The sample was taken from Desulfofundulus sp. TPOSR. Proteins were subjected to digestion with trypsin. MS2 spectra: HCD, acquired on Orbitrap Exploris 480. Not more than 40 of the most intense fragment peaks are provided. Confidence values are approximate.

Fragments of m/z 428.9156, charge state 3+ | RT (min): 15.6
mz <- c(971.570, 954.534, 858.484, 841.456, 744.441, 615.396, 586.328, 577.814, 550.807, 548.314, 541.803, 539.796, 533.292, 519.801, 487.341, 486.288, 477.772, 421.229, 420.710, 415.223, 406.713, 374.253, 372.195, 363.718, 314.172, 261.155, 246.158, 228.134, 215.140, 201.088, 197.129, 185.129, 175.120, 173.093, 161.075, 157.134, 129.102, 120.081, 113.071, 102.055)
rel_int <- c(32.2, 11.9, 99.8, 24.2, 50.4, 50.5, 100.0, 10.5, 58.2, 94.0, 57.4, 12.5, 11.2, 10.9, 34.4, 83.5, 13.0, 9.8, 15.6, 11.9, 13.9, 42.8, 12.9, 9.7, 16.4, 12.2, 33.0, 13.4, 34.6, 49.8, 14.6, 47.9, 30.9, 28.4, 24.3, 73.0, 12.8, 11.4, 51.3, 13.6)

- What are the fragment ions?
  E immonium = 102.055, a2 = 157.134, internal AE-CO = 173.093, y1 = 175.120, b2 = 185.129, internal AE = 201.088, internal LN = 228.134, y2 = 246.158, b3 = 314.172, y6-H2O++ = 363.718, y3 = 374.253, y7-NH3++ = 421.229, y8-NH3++ = 477.772, y8++ = 486.288, y4 = 487.341, y9-H2O++ = 541.803, y9++ = 550.807, y10-NH3++ = 577.814, y10++ = 586.328, y5 = 615.396, y6 = 744.441, y7-NH3 = 841.456, y7 = 858.484, y8-NH3 = 954.534, y8 = 971.570

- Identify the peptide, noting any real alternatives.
  IAELNEQIKAR
Probability correct: 0.99